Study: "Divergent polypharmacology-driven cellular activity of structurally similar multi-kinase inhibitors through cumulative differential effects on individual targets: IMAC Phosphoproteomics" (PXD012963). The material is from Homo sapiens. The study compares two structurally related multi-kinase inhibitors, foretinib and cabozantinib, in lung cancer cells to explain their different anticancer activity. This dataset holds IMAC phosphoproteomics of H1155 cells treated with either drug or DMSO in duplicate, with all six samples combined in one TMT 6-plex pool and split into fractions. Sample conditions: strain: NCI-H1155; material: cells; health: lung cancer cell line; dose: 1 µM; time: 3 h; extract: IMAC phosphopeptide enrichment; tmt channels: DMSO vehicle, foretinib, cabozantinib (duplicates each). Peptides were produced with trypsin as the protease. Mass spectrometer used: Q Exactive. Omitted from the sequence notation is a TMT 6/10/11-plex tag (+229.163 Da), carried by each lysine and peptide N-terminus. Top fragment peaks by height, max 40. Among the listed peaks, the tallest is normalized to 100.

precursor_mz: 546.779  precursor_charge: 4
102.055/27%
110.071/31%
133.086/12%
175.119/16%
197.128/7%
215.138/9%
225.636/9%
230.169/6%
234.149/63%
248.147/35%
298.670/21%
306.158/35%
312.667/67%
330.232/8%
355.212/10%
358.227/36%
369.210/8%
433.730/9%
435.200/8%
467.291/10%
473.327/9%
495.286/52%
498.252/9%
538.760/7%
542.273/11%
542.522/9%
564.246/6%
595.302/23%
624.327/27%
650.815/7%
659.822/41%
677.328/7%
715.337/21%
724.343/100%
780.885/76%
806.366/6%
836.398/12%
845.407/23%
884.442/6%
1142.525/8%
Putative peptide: QHEIEELNRELEEMR (0.99)
Monoisotopic mass: 2183.0844 Da | Explained intensity: 83% | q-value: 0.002 | Protein match: A-kinase anchor protein 9 (AKAP9, Q99996) | Protein's organism: Homo sapiens | Observed mass: 2183.087 Da | Residues the ladder does not order: N8-R9
Peak annotations:
175.119 → y1+
306.158 → y2+
435.200 → y3+
564.246 → y4+
677.328 → y5+
806.366 → y6+
538.760 → y8++
595.302 → y9++
659.822 → y10++
724.343 → y11++
780.885 → y12++
845.407 → y13++
358.227 → b1+
495.286 → b2+
248.147 → b2++
624.327 → b3+
312.667 → b3++
369.210 → b4++
433.730 → b5++
498.252 → b6++
650.815 → y10-H2O++
715.337 → y11-H2O++
836.398 → y13-H2O++
330.232 → a1+
467.291 → a2+
542.273 → parent-H2O++++
542.522 → parent-NH3++++
102.055 → imm E
110.071 → imm H
230.169 → tag ion